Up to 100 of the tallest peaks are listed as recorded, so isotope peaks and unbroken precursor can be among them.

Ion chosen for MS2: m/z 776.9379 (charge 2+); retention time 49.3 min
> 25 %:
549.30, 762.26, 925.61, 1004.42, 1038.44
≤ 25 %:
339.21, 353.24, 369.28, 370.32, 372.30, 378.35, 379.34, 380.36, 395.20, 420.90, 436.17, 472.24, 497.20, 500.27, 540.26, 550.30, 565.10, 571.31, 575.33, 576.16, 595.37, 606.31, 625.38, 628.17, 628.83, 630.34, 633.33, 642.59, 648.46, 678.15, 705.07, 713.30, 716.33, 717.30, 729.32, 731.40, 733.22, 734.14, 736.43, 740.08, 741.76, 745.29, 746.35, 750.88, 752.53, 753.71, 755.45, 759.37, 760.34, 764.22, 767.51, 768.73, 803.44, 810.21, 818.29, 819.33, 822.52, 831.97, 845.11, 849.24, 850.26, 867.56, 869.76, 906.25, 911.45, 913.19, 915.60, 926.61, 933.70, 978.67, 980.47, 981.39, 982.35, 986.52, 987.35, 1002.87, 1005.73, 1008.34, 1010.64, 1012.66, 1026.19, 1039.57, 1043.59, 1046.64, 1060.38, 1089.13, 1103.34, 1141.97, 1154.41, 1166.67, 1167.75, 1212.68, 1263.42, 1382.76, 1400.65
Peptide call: TADVQIYNVPVTVK[+6.0201]
How sure: almost certain
Other candidates: none found
PTMs: a heavy SILAC label on K14 | Elemental formula: C64[13C]6H115N17O22 | Mass error: +0.6 ppm | Share of listed intensity explained: 38% | Bond coverage: 9 of 13 | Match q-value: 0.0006
Annotated peaks: 353.24 -> y3, 549.30 -> y5, 648.46 -> y6, 762.26 -> y7, 925.61 -> y8, 1038.44 -> y9, 1166.67 -> y10, 633.33 -> y11^2, 628.17 -> b6, 1004.42 -> b9, 1400.65 -> b13, 630.34 -> y6-18, 745.29 -> y7-17, 369.28 -> b4-18, 497.20 -> b5-18, 986.52 -> b9-18, 987.35 -> b9-17, 1382.76 -> b13-18, 550.30 -> y5 isotope, 926.61 -> y8 isotope, 1039.57 -> y9 isotope, 1167.75 -> y10 isotope

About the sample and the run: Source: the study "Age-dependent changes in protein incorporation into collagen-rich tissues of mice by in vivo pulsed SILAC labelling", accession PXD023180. The sample under study is from Mus musculus. Sample details: treatment: pulsed SILAC heavy lysine diet. Digestion was done with trypsin. Fragment ions were generated by CID. Fragment tolerance: 0.5 m/z.